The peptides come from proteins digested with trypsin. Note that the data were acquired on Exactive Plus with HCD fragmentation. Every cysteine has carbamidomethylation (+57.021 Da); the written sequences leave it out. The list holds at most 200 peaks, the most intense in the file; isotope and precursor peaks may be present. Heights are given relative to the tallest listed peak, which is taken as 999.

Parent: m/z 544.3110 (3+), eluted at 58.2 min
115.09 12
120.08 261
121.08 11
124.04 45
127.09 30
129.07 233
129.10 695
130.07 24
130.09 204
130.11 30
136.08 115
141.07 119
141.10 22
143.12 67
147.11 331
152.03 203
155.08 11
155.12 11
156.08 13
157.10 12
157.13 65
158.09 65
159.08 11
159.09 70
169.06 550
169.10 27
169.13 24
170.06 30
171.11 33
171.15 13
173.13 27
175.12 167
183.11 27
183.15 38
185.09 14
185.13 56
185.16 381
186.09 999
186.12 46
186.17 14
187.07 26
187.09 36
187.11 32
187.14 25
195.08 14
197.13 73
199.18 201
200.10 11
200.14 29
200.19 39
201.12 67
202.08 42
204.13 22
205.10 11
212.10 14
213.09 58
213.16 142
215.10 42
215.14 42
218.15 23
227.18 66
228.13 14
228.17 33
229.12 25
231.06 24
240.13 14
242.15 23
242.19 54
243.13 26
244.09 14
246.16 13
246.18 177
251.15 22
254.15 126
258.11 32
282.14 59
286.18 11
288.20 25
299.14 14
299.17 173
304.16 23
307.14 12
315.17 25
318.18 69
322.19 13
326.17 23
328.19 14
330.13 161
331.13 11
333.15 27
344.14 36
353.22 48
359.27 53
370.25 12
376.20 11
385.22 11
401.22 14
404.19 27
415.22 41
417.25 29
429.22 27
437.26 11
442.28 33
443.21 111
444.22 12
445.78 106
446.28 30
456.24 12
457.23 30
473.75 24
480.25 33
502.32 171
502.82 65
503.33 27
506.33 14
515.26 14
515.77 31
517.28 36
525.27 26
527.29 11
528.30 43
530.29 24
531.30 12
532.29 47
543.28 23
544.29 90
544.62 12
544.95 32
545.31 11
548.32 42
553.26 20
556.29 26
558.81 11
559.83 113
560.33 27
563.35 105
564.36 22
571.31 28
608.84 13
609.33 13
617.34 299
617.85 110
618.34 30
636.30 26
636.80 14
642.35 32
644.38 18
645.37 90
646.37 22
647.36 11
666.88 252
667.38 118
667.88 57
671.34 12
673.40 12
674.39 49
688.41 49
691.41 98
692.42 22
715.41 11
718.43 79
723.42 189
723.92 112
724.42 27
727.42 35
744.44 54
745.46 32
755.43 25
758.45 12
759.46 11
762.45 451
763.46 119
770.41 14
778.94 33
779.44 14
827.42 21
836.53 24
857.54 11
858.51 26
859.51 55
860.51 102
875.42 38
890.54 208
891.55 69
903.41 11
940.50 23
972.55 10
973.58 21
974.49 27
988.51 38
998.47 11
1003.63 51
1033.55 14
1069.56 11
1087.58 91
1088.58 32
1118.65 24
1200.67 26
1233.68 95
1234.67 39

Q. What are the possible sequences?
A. GQLVDDLKAQGFLVK
ID confidence: 0.99
Other candidates: none

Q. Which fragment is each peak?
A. 120.08 F immonium, 121.08 F immonium+i, 129.10 y1-H2O, 130.09 y1-NH3, 130.11 y1-H2O+i, 147.11 y1, 158.09 a2, 169.06 b2-NH3, 170.06 b2-NH3+i, 185.16 internal LV-CO, 186.09 b2, 186.17 internal LV-CO+i, 187.11 internal VD-CO, 200.10 internal AQ, 200.14 internal KA, 201.12 internal DL-CO, 205.10 internal GF, 213.16 internal LV, 215.10 internal VD, 228.17 y2-H2O, 229.12 internal DL, 231.06 internal DD, 242.15 internal QL, 242.19 internal LK, 246.18 y2, 282.14 b3-NH3, 299.17 b3, 318.18 internal GFL, 328.19 internal LVD, 330.13 internal VDD, 331.13 internal VDD+i, 333.15 internal QGF, 344.14 internal DDL, 404.19 internal AQGF, 417.25 internal GFLV, 437.26 y8-NH3(2+), 443.21 internal LVDD, 444.22 internal LVDD+i, 445.78 y8(2+), 446.28 y8(2+)+i, 502.32 y9(2+), 502.82 y9(2+)+i, 506.33 y4, 559.83 y10(2+), 560.33 y10(2+)+i, 563.35 y5, 564.36 y5+i, 608.84 y11-NH3(2+), 617.34 y11(2+), 617.85 y11(2+)+i, 618.34 y11(2+)+2i, 666.88 y12(2+), 667.38 y12(2+)+i, 667.88 y12(2+)+2i, 674.39 y6-NH3, 691.41 y6, 692.42 y6+i, 723.42 y13(2+), 723.92 y13(2+)+i, 724.42 y13(2+)+2i, 762.45 y7, 763.46 y7+i, 778.94 y14-NH3(2+), 779.44 y14-NH3(2+)+i, 890.54 y8, 891.55 y8+i, 940.50 b9, 1003.63 y9, 1118.65 y10, 1233.68 y11

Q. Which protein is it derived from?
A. Valine--tRNA ligase (valS, Q2RL27), residues 321 to 335 (not unique: other genes encoding it, 1).

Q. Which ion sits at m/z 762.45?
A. At m/z 762.45 the ion is y7, which denotes the last 7 residues (AQGFLVK), charge 1+.

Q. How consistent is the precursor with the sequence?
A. The computed m/z is 544.3103; the error is therefore +1.3 ppm.

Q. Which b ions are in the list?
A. b2, b3 and b9.